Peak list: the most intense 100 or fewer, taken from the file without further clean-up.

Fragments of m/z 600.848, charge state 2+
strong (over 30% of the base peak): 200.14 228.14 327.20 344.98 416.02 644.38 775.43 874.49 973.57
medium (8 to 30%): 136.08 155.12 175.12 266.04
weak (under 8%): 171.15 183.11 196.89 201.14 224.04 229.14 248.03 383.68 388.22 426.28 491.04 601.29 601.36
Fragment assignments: {"175.12": "y1 +R", "644.38": "y6", "775.43": "y7 +M", "388.22": "y7++", "874.49": "y8 +V", "973.57": "y9 +V", "228.14": "b2 +NI", "327.20": "b3 +V", "426.28": "b4 +V", "200.14": "a2", "201.14": "a2 M+1", "229.14": "b2 M+1"}
Top candidate: NIVVMGVANKR (confidence 0.99)
Mods: none; Theoretical neutral mass: 1199.6809 Da; Matched intensity: 76%; Bond coverage: 5 of 10; Source protein: Enoyl-[acyl-carrier-protein] reductase [NADH] FabI (fabI, P54616); Observed mass: 1199.681 Da

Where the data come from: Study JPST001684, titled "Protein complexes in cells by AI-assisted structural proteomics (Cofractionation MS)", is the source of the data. The sample derives from Bacillus subtilis subsp. subtilis str. 168. Conditions of this sample: strain: 168. Proteins were subjected to digestion with trypsin. Instrument used: Q Exactive.